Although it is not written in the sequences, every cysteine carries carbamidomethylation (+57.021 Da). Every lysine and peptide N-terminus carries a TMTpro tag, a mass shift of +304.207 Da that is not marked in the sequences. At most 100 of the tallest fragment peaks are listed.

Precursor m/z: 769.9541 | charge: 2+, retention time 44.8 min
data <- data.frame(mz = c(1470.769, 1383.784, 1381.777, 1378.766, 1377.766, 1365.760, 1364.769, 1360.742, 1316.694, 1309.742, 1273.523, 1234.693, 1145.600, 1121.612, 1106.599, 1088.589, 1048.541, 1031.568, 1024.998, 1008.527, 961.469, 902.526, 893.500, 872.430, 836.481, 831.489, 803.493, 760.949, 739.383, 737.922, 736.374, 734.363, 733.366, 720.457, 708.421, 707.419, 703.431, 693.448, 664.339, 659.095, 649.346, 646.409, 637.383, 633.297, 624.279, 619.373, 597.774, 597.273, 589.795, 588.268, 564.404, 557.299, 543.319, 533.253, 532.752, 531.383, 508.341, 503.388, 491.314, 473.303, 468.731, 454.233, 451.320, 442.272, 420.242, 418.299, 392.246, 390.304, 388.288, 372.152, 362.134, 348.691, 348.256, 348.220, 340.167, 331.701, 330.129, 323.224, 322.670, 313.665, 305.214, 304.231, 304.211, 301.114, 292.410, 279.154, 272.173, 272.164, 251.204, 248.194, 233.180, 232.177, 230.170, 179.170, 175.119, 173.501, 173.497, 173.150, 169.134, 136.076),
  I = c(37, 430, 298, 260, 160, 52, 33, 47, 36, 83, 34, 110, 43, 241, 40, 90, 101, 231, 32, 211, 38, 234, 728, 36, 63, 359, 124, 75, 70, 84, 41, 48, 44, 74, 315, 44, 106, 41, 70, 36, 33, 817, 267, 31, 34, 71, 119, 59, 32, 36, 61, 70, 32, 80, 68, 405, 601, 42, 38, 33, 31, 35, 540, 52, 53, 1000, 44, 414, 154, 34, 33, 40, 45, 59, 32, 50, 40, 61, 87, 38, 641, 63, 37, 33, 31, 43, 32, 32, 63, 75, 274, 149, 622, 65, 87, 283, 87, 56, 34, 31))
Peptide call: LLDGQAEGK - secure, 99%
Modified residues: only the fixed ones | Elemental formula: C55[13C]14H117N13[15N]4O21 | Theoretical neutral mass: 1537.8961 Da | Matched intensity: 56%
Fragment ions: 451.320: y1 +K, 508.341: y2 +G, 637.383: y3 +E, 708.421: y4 +A, 836.481: y5 +Q, 893.500: y6 +G, 1008.527: y7 +D, 1121.612: y8 +L, 418.299: b1 +L, 531.383: b2 +L, 646.409: b3 +D, 703.431: b4 +G, 831.489: b5 +Q, 902.526: b6 +A, 1031.568: b7 +E, 1088.589: b8 +G, 491.314: y2-NH3, 619.373: y3-H2O, 390.304: a1, 503.388: a2, 803.493: a5, 760.949: prec-H2O²⁺, 301.114: internal DGQ, 372.152: internal DGQA, 305.214: intact tag

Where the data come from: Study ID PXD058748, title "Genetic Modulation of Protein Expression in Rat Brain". The specimen is from Rattus norvegicus. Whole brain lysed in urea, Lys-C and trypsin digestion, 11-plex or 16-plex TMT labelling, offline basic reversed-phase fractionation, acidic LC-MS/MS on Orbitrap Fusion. Sample details: material: whole brain. The protease used was trypsin. Fragment spectra were generated by HCD and measured on Orbitrap Fusion.